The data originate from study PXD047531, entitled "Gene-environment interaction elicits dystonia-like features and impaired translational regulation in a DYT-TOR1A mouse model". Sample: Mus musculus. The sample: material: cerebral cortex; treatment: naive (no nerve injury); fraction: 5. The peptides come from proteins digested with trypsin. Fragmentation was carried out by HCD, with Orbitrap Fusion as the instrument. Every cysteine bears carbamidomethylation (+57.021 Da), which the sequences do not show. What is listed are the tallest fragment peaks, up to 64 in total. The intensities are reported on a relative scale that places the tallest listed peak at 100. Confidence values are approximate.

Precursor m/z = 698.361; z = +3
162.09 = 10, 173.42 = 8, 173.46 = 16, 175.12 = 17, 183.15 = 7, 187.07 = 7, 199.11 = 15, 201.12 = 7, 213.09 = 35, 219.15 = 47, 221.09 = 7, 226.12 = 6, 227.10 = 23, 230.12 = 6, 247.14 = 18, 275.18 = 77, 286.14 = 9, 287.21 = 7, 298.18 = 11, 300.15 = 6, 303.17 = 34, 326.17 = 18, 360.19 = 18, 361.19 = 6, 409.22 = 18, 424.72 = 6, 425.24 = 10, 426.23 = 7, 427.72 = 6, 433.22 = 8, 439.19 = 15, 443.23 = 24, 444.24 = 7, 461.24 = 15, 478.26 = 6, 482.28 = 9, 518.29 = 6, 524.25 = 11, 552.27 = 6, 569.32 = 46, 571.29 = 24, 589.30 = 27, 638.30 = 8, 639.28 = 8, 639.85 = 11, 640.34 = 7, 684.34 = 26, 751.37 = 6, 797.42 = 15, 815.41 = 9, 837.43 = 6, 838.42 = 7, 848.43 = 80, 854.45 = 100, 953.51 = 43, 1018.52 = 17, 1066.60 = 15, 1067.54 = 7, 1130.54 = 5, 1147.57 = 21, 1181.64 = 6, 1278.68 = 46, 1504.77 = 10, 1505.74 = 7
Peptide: [+26.0157]-YLGTQPEPDIVGLDSGHIR, very likely
Matched intensity: 62%
Bonds covered: 14 of 18
From protein: Thiosulfate sulfurtransferase (Tst, P52196)
Residues: 188-206
Taxon: Mus musculus
Precursor neutral mass: 2092.061 Da
Ions assigned: {"a1": 162.09, "y1": 175.12, "int(PE-CO)": 199.11, "int(PD)": 213.09, "int(QP)": 226.12, "int(PE)": 227.10, "a2": 275.18, "b2": 303.17, "int(PDI)": 326.17, "b3": 360.19, "y8²⁺": 427.72, "int(PEPD)": 439.19, "b4-H2O": 443.23, "b4": 461.24, "y4": 482.28, "y5": 569.32, "b5-H2O": 571.29, "b5": 589.30, "y12²⁺": 639.85, "y6": 684.34, "y7": 797.42, "y8-NH3": 837.43, "y8": 854.45, "y9": 953.51, "y10": 1066.60, "y11": 1181.64, "y12": 1278.68, "y14": 1504.77}